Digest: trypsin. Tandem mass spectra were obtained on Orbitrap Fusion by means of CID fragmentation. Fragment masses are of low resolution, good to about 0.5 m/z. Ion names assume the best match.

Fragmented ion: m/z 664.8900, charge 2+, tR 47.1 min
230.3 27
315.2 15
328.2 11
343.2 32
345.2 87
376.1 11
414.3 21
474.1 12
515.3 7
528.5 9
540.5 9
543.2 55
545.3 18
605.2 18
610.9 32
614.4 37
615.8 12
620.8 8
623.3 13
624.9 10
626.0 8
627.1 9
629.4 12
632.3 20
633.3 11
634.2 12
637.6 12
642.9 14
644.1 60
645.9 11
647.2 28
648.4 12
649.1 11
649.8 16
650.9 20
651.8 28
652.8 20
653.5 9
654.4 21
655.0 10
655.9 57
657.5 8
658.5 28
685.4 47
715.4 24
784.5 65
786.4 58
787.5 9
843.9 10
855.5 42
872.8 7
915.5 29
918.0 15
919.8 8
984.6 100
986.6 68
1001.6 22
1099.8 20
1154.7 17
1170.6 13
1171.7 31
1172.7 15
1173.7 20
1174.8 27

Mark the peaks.
y2: 345.2
y3: 474.1
y4: 545.3
y6: 715.4
y7: 786.4
y8: 915.5
y9: 986.6
b1: 343.2
b2: 414.3
b3: 543.2
b4: 614.4
b5: 685.4
b6: 784.5
b7: 855.5
b8: 984.6
b9: 1154.7
y2-NH3: 328.2
a1: 315.2
a3: 515.3
prec-H2O²⁺: 655.9
y7 13C: 787.5

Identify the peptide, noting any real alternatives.
(tmt)-LAEAAVAEK(ac)R (high, 99%)

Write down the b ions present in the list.
b1, b2, b3, b4, b5, b6, b7, b8 and b9.

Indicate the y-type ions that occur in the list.
y2, y3, y4, y6, y7, y8 and y9.

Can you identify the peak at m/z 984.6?
m/z 984.6 is identified as b8, representing the first 8 residues (LAEAAVAE), charge 1+.